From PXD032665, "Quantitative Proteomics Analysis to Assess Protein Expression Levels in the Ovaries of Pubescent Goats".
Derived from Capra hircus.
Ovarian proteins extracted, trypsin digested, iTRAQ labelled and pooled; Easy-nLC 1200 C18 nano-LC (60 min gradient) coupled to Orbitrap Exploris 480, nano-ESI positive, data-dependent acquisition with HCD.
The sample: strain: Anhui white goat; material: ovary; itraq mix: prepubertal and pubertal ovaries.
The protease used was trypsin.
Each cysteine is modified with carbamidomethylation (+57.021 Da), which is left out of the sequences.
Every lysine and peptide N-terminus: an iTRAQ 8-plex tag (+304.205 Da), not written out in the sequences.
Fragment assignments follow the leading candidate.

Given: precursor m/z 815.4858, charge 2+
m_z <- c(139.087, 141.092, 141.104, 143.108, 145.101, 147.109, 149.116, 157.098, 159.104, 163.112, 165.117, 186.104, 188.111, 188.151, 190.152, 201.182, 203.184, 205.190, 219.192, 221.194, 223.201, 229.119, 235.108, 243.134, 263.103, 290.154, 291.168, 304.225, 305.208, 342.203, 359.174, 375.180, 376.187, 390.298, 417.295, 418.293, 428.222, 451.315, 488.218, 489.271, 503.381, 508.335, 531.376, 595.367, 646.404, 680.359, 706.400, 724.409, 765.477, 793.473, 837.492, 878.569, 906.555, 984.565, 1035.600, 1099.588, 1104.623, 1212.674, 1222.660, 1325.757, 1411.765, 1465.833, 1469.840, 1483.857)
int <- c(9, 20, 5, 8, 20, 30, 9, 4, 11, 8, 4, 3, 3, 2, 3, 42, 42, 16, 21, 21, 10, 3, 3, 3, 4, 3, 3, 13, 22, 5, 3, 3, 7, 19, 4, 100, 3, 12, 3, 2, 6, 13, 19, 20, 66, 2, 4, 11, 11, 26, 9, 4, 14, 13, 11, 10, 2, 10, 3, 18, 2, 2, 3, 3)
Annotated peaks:
- y1, 451.315
- y2, 508.335
- y3, 595.367
- y4, 724.409
- y5, 837.492
- y6, 984.565
- y7, 1099.588
- y8, 1212.674
- b1, 418.293
- b2, 531.376
- b3, 646.404
- b4, 793.473
- b5, 906.555
- b6, 1035.600
- y4-H2O, 706.400
- b7-H2O, 1104.623
- a1, 390.298
- a2, 503.381
- a4, 765.477
- internal ID, 229.119
- internal DF-CO, 235.108
- internal LE, 243.134
- internal DF, 263.103
- internal IDF, 376.187
- internal IDFL, 489.271
- intact tag, 305.208
Plausible peptides:
- LIDFLESGK (near certain, 99%)
Elemental formula: C61[13C]14H124N16[15N]2O21 | Calculated mass: 1628.9599 Da | Matched intensity: 54% | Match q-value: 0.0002 | Protein: RNA helicase (DDX17, A0A452FIP5) | Location: 305-313 | Neutral mass: 1628.957 Da | Stretches of unproven order: none